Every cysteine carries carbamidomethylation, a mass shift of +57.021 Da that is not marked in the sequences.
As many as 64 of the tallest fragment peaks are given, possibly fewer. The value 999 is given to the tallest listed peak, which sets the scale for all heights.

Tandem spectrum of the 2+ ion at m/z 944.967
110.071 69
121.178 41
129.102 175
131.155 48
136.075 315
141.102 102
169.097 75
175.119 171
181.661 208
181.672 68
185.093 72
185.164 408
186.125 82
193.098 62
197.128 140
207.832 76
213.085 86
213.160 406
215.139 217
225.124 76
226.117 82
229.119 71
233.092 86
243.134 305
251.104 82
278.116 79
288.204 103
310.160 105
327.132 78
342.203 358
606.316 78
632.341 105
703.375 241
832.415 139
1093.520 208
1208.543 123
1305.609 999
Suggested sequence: VLELEPDNFEATNELR (confident)
Neutral mass: 1887.919 Da | Residues whose order the peaks leave open: V1-L2, L4-E5, N8-F9, T12-E14
Peak annotations:
175.12  y1
288.20  y2
632.34  y5
703.38  y6
832.42  y7
1093.52  y9
1208.54  y10
1305.61  y11
213.16  b2
342.20  b3
185.16  a2
185.09  int(PD-28)
213.09  int(PD)
215.14  int(LE-28)
225.12  int(LE-18)
243.13  int(LE)
327.13  int(PDN)

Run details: The sample was taken from Mus musculus. Experimental condition: material: keratinocytes; genotype: Cre-inducible TurboID-MAP3K1 transgenic. The digesting enzyme was trypsin. The fragmentation method was HCD, and the measurements were made on Orbitrap Eclipse.